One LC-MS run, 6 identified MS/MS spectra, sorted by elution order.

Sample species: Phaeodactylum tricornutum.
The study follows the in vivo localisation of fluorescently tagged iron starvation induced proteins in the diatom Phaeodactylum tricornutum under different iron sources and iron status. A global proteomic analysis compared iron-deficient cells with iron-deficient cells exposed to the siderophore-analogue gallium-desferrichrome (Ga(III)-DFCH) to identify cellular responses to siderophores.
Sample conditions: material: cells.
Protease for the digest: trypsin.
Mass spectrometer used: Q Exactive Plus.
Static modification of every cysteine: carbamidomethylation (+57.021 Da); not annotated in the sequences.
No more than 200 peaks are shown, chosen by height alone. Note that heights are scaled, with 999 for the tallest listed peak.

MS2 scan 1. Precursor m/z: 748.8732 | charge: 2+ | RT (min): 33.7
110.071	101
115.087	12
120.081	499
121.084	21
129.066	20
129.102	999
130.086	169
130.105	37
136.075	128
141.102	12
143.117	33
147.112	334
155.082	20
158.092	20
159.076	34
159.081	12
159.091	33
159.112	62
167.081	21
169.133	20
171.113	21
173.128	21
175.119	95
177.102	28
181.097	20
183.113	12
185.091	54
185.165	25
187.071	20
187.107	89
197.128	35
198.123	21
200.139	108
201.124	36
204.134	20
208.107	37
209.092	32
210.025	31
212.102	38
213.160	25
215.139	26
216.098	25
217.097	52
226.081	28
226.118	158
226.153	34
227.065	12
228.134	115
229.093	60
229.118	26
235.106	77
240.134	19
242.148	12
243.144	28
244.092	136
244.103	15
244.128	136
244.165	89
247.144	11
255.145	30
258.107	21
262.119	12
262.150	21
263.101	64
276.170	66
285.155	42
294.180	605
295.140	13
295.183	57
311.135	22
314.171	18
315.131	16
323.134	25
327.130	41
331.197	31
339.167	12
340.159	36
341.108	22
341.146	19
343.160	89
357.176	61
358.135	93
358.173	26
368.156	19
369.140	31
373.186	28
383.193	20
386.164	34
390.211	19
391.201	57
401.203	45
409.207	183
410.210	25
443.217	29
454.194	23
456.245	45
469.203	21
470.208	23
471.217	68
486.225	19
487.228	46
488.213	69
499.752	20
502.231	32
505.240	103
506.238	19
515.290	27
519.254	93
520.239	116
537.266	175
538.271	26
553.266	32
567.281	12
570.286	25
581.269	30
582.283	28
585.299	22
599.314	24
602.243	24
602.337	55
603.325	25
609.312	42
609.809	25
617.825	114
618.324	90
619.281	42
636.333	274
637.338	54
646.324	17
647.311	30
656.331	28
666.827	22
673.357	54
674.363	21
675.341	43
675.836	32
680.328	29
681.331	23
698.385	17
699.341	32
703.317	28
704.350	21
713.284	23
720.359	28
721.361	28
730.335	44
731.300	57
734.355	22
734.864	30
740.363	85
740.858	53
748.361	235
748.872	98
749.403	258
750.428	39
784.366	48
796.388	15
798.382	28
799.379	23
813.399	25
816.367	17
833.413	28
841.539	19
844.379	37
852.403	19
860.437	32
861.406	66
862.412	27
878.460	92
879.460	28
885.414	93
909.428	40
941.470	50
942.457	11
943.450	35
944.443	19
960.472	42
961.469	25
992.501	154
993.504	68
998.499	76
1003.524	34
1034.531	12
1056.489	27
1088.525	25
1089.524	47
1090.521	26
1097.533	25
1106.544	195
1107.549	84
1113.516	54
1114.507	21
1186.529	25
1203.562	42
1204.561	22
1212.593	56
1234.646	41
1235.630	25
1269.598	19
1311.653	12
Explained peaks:
120.081  immonium F
121.084  immonium F M+1
129.102  y1-18
130.086  y1-17
130.105  y1-18 M+1
147.112  y1
185.165  int. IV-28
200.139  int. VQ-28
213.160  int. IV
216.098  int. NE-28
226.081  int. NE-18
228.134  int. VQ
229.093  int. NN
235.106  a2
243.144  int. KN
244.092  int. NE
244.128  int. DK
263.101  b2
276.170  y2-18
294.180  y2
295.183  y2 M+1
339.167  int. NEI-18
343.160  int. VQD
357.176  int. NEI
358.135  int. NNE
358.173  int. DKN
373.186  b3-18
391.201  b3
409.207  y3
410.210  y3 M+1
456.245  int. NEIV
471.217  int. NNEI
487.228  b4-18
488.213  b4-17
505.240  b4
506.238  b4 M+1
519.254  y4-18
520.239  y4-17
537.266  y4
538.271  y4 M+1
609.312  y10-17(2+)
609.809  y10-17(2+) M+1
617.825  y10(2+)
618.324  y10(2+) M+1
619.281  b5
636.333  y5
637.338  y5 M+1
666.827  y11-17(2+)
675.341  y11(2+)
731.300  b6-17
740.363  p-17(2+)
740.858  p-17(2+) M+1
748.872  p(2+)
833.413  a7
844.379  b7-17
861.406  b7
862.412  b7 M+1
878.460  y7
879.460  y7 M+1
942.457  b8-18
943.450  b8-17
960.472  b8
961.469  b8 M+1
992.501  y8
993.504  y8 M+1
1088.525  b9
1089.524  y9-17
1090.521  y9-17 M+1
1106.544  y9
1107.549  y9 M+1
1186.529  b10-17
1203.562  b10
1204.561  b10 M+1
1234.646  y10
Proposed sequence: FDKNNEIVQDFK
ID confidence: secure, 99%
PTMs: none
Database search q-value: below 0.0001
From protein: GLNA, glutamine synthase (GLNA, B7G6Q6)
Neutral mass: 1495.732 Da

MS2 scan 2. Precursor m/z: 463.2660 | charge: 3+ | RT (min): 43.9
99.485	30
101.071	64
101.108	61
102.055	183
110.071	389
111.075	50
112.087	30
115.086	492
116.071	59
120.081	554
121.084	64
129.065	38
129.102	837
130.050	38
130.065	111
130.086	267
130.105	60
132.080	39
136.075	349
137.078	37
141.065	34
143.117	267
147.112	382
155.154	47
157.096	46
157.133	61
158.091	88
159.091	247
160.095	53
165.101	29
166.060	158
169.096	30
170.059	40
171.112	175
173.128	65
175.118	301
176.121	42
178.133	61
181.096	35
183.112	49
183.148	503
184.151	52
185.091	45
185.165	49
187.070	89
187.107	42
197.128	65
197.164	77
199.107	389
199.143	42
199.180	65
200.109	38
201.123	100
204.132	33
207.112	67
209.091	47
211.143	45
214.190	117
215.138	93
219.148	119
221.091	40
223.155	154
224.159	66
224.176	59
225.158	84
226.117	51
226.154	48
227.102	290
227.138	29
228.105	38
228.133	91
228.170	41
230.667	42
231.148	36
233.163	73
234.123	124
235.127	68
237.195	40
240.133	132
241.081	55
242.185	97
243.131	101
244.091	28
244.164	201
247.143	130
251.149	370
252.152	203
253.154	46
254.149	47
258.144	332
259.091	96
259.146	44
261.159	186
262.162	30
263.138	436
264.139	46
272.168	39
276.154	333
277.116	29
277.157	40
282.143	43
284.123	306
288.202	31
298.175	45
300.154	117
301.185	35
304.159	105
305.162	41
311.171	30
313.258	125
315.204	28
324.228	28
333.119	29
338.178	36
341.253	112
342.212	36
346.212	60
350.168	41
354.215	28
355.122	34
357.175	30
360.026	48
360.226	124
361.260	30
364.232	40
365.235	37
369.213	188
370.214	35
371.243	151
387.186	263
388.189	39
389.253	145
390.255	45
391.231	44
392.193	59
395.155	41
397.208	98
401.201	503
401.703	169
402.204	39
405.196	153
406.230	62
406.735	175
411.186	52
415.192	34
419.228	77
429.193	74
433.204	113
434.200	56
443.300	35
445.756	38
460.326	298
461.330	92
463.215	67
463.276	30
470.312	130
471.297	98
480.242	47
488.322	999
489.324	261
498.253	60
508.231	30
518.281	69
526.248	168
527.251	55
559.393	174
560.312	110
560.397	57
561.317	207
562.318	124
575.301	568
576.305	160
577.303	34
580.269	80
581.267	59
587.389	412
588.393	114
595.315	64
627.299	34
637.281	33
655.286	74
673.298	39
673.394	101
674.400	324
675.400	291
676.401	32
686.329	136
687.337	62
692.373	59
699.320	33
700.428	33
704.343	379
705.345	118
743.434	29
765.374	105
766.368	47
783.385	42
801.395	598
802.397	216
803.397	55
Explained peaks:
101.108  a1
102.055  immonium E
120.081  immonium F
121.084  immonium F M+1
129.102  y1-18
130.086  y1-17
147.112  y1
214.190  a2
224.176  b2-18
225.158  b2-17
242.185  b2
258.144  y2-18
259.146  y2-18 M+1
276.154  y2
277.157  y2 M+1
282.143  int. EGL-18
284.123  int. PEG
300.154  int. EGL
346.212  int. FVV
360.226  int. LFV
361.260  a3
371.243  b3-18
387.186  y3-18
388.189  y3-18 M+1
389.253  b3
390.255  b3 M+1
392.193  y7-18(2+)
397.208  int. PEGL
401.201  y7(2+)
401.703  y7(2+) M+1
402.204  y7(2+) M+2
405.196  y3
429.193  int. EGLE
460.326  a4
461.330  a4 M+1
470.312  b4-18
471.297  b4-17
488.322  b4
489.324  b4 M+1
518.281  y4
526.248  int. PEGLE
527.251  int. PEGLE M+1
559.393  a5
560.397  a5 M+1
575.301  y5
576.305  y5 M+1
577.303  y5 M+2
587.389  b5
588.393  b5 M+1
655.286  int. PEGLEE
686.329  y6-18
687.337  y6-18 M+1
704.343  y6
705.345  y6 M+1
783.385  y7-18
801.395  y7
802.397  y7 M+1
803.397  y7 M+2
Proposed sequence: KLFVVPEGLEEK
ID confidence: secure, 99%
PTMs: none
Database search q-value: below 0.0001
From protein: Enoyl reductase (ER) domain-containing protein (PHATRDRAFT_30246, B7GA85)
Neutral mass: 1386.776 Da

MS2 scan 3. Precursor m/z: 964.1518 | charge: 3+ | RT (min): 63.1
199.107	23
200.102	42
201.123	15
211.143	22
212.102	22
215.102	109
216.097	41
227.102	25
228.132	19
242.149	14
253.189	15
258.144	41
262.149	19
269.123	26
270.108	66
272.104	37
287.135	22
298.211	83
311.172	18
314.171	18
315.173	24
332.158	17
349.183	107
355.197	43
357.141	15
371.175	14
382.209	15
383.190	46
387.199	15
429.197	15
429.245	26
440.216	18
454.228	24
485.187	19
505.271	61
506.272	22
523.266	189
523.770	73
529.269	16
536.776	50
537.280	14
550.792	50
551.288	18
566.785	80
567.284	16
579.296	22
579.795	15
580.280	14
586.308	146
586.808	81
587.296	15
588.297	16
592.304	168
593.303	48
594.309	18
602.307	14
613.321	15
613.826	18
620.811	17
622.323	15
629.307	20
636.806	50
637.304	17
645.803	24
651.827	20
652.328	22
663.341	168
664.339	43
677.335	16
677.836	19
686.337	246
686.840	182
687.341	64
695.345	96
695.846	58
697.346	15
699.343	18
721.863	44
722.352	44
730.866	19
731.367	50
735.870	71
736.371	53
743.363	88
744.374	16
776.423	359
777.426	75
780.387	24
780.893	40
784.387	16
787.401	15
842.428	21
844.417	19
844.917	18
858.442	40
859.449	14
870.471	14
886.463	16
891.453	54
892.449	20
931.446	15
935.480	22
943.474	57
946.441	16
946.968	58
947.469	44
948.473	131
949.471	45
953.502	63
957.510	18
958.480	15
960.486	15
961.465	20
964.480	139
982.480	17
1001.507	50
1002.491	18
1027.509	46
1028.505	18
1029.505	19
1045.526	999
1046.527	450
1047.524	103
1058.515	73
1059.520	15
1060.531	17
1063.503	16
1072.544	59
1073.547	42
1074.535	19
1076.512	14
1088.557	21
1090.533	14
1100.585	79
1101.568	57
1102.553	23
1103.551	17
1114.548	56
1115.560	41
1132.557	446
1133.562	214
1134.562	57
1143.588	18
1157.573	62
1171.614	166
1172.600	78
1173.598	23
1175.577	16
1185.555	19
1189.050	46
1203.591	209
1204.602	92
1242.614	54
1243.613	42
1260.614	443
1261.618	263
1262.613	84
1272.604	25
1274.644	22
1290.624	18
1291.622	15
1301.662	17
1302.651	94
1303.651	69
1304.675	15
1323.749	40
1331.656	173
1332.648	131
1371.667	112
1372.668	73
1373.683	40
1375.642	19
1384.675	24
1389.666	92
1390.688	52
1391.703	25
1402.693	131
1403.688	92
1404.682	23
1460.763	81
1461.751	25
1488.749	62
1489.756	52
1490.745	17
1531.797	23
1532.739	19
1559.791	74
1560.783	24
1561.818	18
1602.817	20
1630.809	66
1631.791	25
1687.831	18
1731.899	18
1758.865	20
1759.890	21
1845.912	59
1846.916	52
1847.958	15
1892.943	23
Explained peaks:
200.102  int. AAG
211.143  int. PL
215.102  b2
216.097  int. GAS
242.149  int. VAA
258.144  int. SVA
262.149  y2
270.108  int. PGD
287.135  int. AGAS
314.171  b3
332.158  y3-17
349.183  y3
357.141  int. SPGD
383.190  int. PGDL
429.197  b4
429.245  int. PLFA
454.228  int. PGDLA
505.271  y5
506.272  y5 M+1
523.266  y11(2+)
523.770  y11(2+) M+1
550.792  b10(2+)
551.288  b10(2+) M+1
566.785  y12(2+)
567.284  y12(2+) M+1
586.308  b11(2+)
586.808  b11(2+) M+1
592.304  y6
593.303  y6 M+1
594.309  y6 M+2
602.307  y13(2+)
651.827  b12(2+)
652.328  b12(2+) M+1
663.341  y7
664.339  y7 M+1
686.337  b13-18(2+)
686.840  b13-18(2+) M+1
687.341  b13-18(2+) M+2
695.345  b13(2+)
695.846  b13(2+) M+1
735.870  b14-18(2+)
736.371  b14-18(2+) M+1
743.363  b7
776.423  y8
777.426  y8 M+1
780.387  b15(2+)
780.893  b15(2+) M+1
844.417  b17(2+)
844.917  b17(2+) M+1
891.453  y9
892.449  y9 M+1
931.446  y10-17
935.480  b9-18
948.473  y10
949.471  y10 M+1
953.502  b9
958.480  p-17(3+)
1027.509  y11-18
1028.505  y11-18 M+1
1029.505  y11-18 M+2
1045.526  y11
1046.527  y11 M+1
1047.524  y11 M+2
1074.535  y23(2+)
1100.585  b10
1114.548  b23(2+)
1132.557  y12
1133.562  y12 M+1
1134.562  y12 M+2
1143.588  y24-18(2+)
1171.614  b11
1172.600  y25-17(2+)
1203.591  y13
1204.602  y13 M+1
1242.614  y14-18
1243.613  y14-18 M+1
1260.614  y14
1261.618  y14 M+1
1262.613  y14 M+2
1302.651  b12
1303.651  b12 M+1
1331.656  y15
1332.648  y15 M+1
1371.667  b13-18
1372.668  b13-18 M+1
1373.683  b13-18 M+2
1384.675  y16-18
1389.666  b13
1402.693  y16
1403.688  y16 M+1
1404.682  y16 M+2
1488.749  b14
1489.756  b14 M+1
1531.797  a15
1559.791  b15
1560.783  b15 M+1
1602.817  a16
1630.809  b16
1687.831  b17
1758.865  b18
1845.912  b19
1846.916  b19 M+1
Proposed sequence: VDVDTGRPLFAMSVAAGASPGDLASGVSSR
ID confidence: secure, 99%
PTMs: none
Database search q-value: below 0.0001
From protein: Uncharacterized protein (PHATR_46710, B5Y3J4)
Neutral mass: 2889.434 Da

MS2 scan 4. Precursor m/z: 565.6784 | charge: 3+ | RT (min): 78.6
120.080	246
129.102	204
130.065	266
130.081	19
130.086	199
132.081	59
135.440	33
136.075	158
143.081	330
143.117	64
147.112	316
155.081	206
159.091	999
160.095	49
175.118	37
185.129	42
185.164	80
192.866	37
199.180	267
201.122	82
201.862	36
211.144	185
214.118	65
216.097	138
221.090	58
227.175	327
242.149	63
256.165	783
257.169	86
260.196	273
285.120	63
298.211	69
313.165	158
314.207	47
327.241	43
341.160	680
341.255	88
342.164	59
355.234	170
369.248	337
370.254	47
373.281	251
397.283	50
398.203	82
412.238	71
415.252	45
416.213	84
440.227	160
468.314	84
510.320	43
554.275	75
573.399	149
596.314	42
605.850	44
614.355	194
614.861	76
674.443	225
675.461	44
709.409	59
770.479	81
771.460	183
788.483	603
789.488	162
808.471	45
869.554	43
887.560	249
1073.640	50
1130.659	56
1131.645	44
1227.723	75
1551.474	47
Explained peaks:
129.102  y1-18
130.086  y1-17
143.081  b2
147.112  y1
155.081  int. PG
159.091  immonium W
160.095  immonium W M+1
185.129  int. AL
199.180  int. LL-28
201.122  int. SI
214.118  int. VN
216.097  int. NT
227.175  int. LL
256.165  b3
257.169  b3 M+1
260.196  y2
298.211  int. ALL
314.207  int. SIL
341.160  int. PGW
341.255  a4
342.164  int. PGW M+1
369.248  b4
370.254  b4 M+1
373.281  y3
415.252  int. TSIL
416.213  int. NTSI
440.227  int. VPGW
468.314  b5
573.399  y5
605.850  y11-17(2+)
614.355  y11(2+)
614.861  y11(2+) M+1
674.443  y6
770.479  y7-18
771.460  y7-17
788.483  y7
789.488  y7 M+1
808.471  b8
869.554  y8-18
887.560  y8
1073.640  y9
1130.659  y10
1227.723  y11
Proposed sequence: AALLVPGWVNTSILLK
ID confidence: secure, 99%
PTMs: none
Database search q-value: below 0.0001
From protein: Uncharacterized protein (PTTT1_LOCUS54637, A0A8J9X900)
Neutral mass: 1694.013 Da

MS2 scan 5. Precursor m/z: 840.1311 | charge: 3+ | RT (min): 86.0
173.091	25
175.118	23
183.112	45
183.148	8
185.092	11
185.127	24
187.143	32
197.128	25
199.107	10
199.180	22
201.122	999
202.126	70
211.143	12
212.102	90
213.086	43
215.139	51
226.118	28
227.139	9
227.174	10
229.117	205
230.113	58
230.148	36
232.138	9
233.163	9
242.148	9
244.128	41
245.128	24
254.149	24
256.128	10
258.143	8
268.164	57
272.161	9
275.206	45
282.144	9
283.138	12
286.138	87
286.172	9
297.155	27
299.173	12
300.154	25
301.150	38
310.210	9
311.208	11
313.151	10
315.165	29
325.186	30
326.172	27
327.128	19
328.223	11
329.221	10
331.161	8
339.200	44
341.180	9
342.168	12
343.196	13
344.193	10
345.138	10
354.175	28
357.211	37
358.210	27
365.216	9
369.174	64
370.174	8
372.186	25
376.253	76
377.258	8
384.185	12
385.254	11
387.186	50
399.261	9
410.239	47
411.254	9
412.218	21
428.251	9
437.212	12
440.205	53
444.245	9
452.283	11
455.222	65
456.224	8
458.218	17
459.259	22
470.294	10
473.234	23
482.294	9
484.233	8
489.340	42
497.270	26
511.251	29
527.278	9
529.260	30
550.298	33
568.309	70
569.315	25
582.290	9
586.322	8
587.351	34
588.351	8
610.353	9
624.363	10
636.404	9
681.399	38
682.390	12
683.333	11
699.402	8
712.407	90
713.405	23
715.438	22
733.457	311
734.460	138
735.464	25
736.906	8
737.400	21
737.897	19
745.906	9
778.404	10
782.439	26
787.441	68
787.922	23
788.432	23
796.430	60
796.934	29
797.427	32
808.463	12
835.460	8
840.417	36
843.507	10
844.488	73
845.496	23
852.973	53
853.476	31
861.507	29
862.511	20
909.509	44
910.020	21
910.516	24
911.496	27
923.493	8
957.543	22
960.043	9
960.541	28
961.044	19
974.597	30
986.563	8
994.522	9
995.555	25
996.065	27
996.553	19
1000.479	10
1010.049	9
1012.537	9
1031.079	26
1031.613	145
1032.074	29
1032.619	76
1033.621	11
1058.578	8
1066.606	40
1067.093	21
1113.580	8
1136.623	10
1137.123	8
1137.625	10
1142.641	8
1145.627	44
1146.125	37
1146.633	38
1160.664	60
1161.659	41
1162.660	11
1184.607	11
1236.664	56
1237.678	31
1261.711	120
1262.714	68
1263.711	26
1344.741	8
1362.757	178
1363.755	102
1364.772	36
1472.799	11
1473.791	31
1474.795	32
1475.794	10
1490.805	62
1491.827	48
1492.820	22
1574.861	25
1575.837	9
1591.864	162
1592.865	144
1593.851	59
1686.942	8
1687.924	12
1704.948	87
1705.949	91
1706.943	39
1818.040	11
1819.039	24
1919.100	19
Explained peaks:
173.091  int. TA
187.143  int. TI-28
197.128  int. TI-18
199.180  int. IL-28
201.122  a2
202.126  a2 M+1
212.102  int. TQ-18
215.139  int. TI
226.118  int. QP
227.174  int. IL
229.117  b2
230.113  int. TQ
230.148  int. TK
242.148  int. LQ
244.128  int. TAA
245.128  int. PF
254.149  int. IGT-18
258.143  a3
272.161  int. IGT
275.206  y2
282.144  int. EGL-18
286.138  b3
300.154  int. EGL
301.150  int. GTAA
310.210  int. TIL-18
313.151  int. TQT-18
315.165  int. TAAA
325.186  int. LTQ-18
328.223  int. TIL
331.161  int. TQT
339.200  int. LQP
343.196  int. LTQ
357.211  int. AATI
358.210  int. PFL
369.174  b4-18
370.174  b4-18 M+1
376.253  y3
377.258  y3 M+1
387.186  b4
399.261  int. ATIL
440.205  b5-18
444.245  int. LTQT
458.218  b5
459.259  int. PFLT
489.340  y4
511.251  b6-18
529.260  b6
582.290  b7-18
587.351  int. PFLTK
588.351  int. PFLTK M+1
636.404  y5
683.333  b8-18
715.438  y6-18
733.457  y6
734.460  y6 M+1
735.464  y6 M+2
736.906  y13-18(2+)
737.400  y13-17(2+)
737.897  y13-17(2+) M+1
745.906  y13(2+)
787.441  y14-18(2+)
787.922  y14-17(2+)
796.430  y14(2+)
796.934  y14(2+) M+1
843.507  y7-18
844.488  y7-17
845.496  y7-17 M+1
852.973  y15(2+)
853.476  y15(2+) M+1
861.507  y7
862.511  y7 M+1
909.509  y16(2+)
960.043  y17(2+)
974.597  y8
986.563  y18-18(2+)
995.555  y18(2+)
996.065  y18(2+) M+1
1031.079  y19(2+)
1031.613  y9
1032.619  y9 M+1
1033.621  y9 M+2
1066.606  y20(2+)
1136.623  y22-18(2+)
1137.123  y22-18(2+) M+1
1137.625  y22-18(2+) M+2
1142.641  y10-18
1145.627  y22(2+)
1146.125  y22(2+) M+1
1146.633  y22(2+) M+2
1160.664  y10
1161.659  y10 M+1
1162.660  y10 M+2
1261.711  y11
1262.714  y11 M+1
1263.711  y11 M+2
1344.741  y12-18
1362.757  y12
1363.755  y12 M+1
1472.799  y13-18
1473.791  y13-17
1474.795  y13-17 M+1
1475.794  y13-17 M+2
1490.805  y13
1574.861  y14-17
1591.864  y14
1592.865  y14 M+1
1686.942  y15-18
1687.924  y15-17
1704.948  y15
1705.949  y15 M+1
1706.943  y15 M+2
1818.040  y16
1919.100  y17
Proposed sequence: DIGTAAATILTQTTEGLQPFLTKK
ID confidence: secure, 99%
PTMs: none
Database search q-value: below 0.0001
From protein: NmrA-like domain-containing protein (PTTT1_LOCUS7629, A0A8J9S3J2)
Neutral mass: 2517.371 Da

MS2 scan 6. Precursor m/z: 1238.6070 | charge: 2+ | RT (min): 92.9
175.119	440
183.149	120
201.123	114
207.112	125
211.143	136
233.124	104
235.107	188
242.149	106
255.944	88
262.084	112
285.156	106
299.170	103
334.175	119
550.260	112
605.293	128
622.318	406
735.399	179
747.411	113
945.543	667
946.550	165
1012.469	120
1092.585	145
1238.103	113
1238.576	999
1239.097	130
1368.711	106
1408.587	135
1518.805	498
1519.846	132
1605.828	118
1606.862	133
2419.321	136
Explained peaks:
183.149  int. PL-28
207.112  a2
211.143  int. PL
235.107  b2
242.149  int. IQ
262.084  int. NM(ox)
334.175  b3
605.293  y5-17
622.318  y5
735.399  y6
945.543  y8
946.550  y8 M+1
1518.805  y13
1605.828  y14
Proposed sequence: SFVFENM(ox)SPSELFPLIQAFEK
ID confidence: probable, 90%
PTMs: oxidation on M7
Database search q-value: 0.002
From protein: Cyclic nucleotide-binding domain-containing protein (PTTT1_LOCUS46692, A0A8J9SDY8)
Neutral mass: 2475.199 Da